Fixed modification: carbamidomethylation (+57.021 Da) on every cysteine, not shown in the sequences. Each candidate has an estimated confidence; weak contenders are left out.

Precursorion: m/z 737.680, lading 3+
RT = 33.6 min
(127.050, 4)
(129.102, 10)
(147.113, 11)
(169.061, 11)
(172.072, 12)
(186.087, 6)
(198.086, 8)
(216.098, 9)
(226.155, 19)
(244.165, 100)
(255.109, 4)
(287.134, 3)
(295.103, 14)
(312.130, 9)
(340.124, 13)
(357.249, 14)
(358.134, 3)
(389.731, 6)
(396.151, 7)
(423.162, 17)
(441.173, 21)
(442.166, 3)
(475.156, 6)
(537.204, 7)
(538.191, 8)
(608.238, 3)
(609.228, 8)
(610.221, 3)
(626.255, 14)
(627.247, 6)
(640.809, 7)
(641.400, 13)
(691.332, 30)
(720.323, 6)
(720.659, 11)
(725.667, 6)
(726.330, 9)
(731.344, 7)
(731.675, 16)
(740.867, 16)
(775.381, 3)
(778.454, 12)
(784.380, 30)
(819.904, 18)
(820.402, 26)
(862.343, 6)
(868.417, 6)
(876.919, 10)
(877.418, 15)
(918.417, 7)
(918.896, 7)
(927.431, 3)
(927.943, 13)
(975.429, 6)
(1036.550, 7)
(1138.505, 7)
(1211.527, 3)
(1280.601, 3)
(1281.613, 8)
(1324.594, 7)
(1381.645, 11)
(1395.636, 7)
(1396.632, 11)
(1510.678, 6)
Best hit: Q(+0.98)GGNTNASVTDEEEHGNILPK
Certainty: 30%
Other possibilities: QGGNTN(+0.98)ASVTDEEEHGNILPK, 25%; QGGN(+0.98)TNASVTDEEEHGNILPK, 25%; QGGNTNASVTDEEEHGNILPK isolated at M+1, 20%
Source protein: WD repeat-containing protein 53 (WDR53, Q7Z5U6)
Observed mass: 2210.018 Da
Peak identities (top candidate): 129.10: y(1)-H2O, 147.11: y(1), 169.06: b(2)-H2O, 172.07: internal GN, 186.09: internal NA, 216.10: a(3), 226.16: y(2)-H2O, 244.17: y(2), 287.13: internal TNA, 340.12: b(4)-H2O, 357.25: y(3), 358.13: b(4), 389.73: y(7)++, 396.15: internal EEH, 441.17: b(5)-H2O, 626.26: b(7)-H2O, 640.81: y(11)++, 641.40: y(6), 691.33: y(12)++, 731.68: precursor-H2O+++, 740.87: y(13)++, 775.38: y(14)-H2O++, 778.45: y(7), 784.38: y(14)++, 819.90: y(15)++, 820.40: y(15)++ 13C, 862.34: b(17)-H2O++, 868.42: y(16)-NH3++, 876.92: y(16)++, 877.42: y(16)++ 13C, 975.43: b(19)-H2O++, 1036.55: y(9), 1280.60: y(11), 1381.65: y(12)

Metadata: Taxonomy: Homo sapiens. The protease used was trypsin. Fragmentation = HCD.